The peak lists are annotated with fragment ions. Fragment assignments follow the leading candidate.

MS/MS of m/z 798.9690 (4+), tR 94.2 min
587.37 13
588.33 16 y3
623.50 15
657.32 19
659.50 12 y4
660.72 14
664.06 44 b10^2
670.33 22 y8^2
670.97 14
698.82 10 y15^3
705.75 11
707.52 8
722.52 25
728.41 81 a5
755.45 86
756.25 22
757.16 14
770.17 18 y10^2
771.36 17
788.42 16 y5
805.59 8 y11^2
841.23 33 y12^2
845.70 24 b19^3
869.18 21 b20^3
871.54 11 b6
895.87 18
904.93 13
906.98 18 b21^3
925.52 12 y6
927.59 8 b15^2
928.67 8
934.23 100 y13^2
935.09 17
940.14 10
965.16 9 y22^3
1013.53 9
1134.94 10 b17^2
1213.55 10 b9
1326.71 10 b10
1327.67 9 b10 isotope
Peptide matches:
1. [+229.1629]-ALTLQDLDNIWAAQAGK[+229.1629]HEAIVK[+229.1629] (confidence 0.99)
Mods: a TMT 6/10/11-plex tag on the N-terminus, a TMT 6/10/11-plex tag on K17 and a TMT 6/10/11-plex tag on K23
Backbone bonds with an ion: 14 of 22
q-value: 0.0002
Residues the ladder does not order: L2-D6, L7-D8, Q14-A15, G16-K17, V22-K23

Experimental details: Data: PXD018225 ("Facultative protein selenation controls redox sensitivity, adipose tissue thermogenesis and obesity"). organism=Mus musculus. Proteins were proteolysed with trypsin. Instrument: LTQ Orbitrap Velos; fragmentation: CID. MS2 resolution: low (0.5 m/z tolerance).